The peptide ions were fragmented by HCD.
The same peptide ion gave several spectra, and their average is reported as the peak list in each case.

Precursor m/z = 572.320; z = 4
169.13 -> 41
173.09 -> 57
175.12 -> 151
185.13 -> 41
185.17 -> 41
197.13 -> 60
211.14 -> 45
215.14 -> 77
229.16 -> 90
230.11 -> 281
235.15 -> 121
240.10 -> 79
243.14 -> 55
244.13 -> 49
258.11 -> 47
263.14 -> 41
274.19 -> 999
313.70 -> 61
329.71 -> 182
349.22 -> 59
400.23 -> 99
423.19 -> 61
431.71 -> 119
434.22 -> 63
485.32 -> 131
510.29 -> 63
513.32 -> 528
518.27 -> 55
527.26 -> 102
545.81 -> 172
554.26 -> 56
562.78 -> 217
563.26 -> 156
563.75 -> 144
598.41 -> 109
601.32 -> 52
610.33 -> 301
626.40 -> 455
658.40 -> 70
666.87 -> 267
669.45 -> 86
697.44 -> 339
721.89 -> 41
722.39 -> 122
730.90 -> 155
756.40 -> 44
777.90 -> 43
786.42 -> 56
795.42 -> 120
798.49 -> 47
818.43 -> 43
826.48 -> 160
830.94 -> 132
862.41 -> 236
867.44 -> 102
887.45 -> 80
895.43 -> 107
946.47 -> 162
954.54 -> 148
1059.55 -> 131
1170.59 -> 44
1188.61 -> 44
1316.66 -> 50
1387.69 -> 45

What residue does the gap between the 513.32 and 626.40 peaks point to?
Between the peaks lies a gap of 113.08, matching leucine or isoleucine (L/I), for which the residue mass is 113.08.

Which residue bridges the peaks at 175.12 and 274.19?
Gap of 99.07 observed, consistent with residue mass 99.07 for valine (V).

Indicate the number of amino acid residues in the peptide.
Its length is 20 residues.

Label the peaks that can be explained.
y1 = 175.12; y2 = 274.19; y5 = 658.40; y5^2+ = 329.71; y8^2+ = 510.29; y9^2+ = 545.81; y10^2+ = 610.33; y11^2+ = 666.87; y12^2+ = 730.90; y13^2+ = 795.42; y14^2+ = 830.94; b4 = 400.23; b5 = 513.32; b6 = 626.40; b6^2+ = 313.70; b7 = 697.44; b7^2+ = 349.22; b8 = 826.48; b9 = 954.54; y6-NH3 = 756.40; y10-H2O^2+ = 601.32; y12-H2O^2+ = 721.89; y12-NH3^2+ = 722.39; y13-H2O^2+ = 786.42; a5 = 485.32; a6 = 598.41; a7 = 669.45; a8 = 798.49; int(AT) = 173.09; int(LA) = 185.13; int(TI-H2O) = 197.13; int(TI) = 215.14; int(EQ-CO) = 230.11; int(EQ-H2O) = 240.10; int(LE) = 243.14; int(AAT) = 244.13; int(EQ) = 258.11

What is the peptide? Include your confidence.
1) RAATILAEQLEAFVDLRDVR | 99%